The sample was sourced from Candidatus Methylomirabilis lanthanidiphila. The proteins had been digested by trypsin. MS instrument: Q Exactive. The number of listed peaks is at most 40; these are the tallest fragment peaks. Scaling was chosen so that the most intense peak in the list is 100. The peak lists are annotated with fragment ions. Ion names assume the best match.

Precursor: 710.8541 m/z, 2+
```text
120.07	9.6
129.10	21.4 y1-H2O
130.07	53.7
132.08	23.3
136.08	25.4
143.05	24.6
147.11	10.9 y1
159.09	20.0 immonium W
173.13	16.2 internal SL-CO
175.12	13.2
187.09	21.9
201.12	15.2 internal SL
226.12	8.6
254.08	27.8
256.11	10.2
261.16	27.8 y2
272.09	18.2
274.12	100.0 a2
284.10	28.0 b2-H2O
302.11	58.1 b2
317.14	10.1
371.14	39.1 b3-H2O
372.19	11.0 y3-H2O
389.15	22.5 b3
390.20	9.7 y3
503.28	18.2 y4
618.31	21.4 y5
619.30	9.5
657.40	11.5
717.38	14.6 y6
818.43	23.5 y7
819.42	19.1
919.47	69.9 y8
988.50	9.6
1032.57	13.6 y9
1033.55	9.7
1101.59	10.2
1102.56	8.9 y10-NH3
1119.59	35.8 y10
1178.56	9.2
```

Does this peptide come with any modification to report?
No modifications to list.

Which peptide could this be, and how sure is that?
DWSLTTVDLENK
Reliability: confident

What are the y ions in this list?
y1, y2, y3, y4, y5, y6, y7, y8, y9 and y10.